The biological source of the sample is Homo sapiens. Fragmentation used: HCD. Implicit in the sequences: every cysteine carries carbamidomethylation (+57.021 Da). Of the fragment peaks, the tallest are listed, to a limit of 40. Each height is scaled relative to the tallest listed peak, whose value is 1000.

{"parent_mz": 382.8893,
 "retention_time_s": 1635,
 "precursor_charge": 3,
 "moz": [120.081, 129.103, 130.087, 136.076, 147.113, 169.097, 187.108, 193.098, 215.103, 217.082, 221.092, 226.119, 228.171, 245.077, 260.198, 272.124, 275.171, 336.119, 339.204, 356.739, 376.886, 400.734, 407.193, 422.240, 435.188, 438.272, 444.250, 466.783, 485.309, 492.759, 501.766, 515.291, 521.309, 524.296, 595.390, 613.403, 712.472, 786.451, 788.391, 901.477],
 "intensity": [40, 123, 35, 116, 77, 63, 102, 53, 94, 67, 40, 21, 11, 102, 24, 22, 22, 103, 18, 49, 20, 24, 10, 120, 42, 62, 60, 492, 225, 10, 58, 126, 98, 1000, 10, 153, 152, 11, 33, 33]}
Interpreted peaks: 147.11 -> y1, 260.20 -> y2, 485.31 -> y4, 613.40 -> y5, 712.47 -> y6, 356.74 -> y6^2, 438.27 -> y7^2, 466.78 -> y8^2, 524.30 -> y9^2, 215.10 -> b2, 272.12 -> b3, 435.19 -> b4, 129.10 -> y1-H2O, 130.09 -> y1-NH3, 515.29 -> y9-H2O^2, 187.11 -> a2, 407.19 -> a4, 376.89 -> precursor-H2O^3, 193.10 -> GY-CO internal, 221.09 -> GY internal, 226.12 -> PQ internal, 228.17 -> VK internal, 336.12 -> DGY internal, 339.20 -> PQI internal, 136.08 -> immonium Y
Best hit: VDGYVKPQIK (0.99)
PTMs: none
Share of listed intensity explained: 81%
Backbone bonds with an ion: 8 of 9
Precursor neutral mass: 1145.646 Da
Order taken from the database: P7-Q8